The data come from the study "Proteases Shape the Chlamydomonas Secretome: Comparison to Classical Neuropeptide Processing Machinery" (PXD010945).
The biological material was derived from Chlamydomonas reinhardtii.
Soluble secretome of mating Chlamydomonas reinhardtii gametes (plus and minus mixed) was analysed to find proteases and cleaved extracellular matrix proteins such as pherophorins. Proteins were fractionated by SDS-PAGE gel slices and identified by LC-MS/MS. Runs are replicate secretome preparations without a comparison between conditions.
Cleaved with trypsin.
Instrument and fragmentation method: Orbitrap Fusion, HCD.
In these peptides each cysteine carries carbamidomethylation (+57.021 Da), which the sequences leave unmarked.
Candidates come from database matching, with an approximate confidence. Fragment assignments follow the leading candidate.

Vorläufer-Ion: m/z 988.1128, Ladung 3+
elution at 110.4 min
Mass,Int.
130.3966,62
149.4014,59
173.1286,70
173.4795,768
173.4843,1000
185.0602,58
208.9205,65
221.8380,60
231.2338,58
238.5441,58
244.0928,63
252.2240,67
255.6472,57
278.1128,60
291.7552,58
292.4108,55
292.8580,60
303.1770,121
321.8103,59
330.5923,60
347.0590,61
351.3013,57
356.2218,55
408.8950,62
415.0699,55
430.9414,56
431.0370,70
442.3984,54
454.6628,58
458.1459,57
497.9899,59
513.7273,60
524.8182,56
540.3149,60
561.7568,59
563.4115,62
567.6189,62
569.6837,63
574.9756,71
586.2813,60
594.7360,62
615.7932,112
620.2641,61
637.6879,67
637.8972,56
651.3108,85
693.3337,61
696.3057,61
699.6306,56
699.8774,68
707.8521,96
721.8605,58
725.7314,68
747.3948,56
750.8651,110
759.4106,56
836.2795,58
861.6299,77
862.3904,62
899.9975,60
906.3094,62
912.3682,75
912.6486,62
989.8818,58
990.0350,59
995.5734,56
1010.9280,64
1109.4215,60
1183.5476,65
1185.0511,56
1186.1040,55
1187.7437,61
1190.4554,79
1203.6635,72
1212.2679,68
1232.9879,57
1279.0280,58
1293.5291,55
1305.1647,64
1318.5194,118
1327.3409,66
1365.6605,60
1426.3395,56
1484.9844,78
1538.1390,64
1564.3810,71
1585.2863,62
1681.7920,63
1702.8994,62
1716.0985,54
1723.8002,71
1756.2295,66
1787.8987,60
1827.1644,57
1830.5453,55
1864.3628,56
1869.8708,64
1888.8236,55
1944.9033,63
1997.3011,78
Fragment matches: 303.1770 is y(2) +QR, 620.2641 is y(5) +SDD, 912.3682 is y(7) +YE, 1190.4554 is y(9) +DY, 1318.5194 is y(11) +GA, 1869.8708 is b(18)-H2O, 173.1286 is a(2)
Likeliest peptide: SIIGQNCTIQDALVMGADYYESDDQR
ID confidence: 0.60
Also possible: none in contention
Precursor neutral mass: 2961.317 Da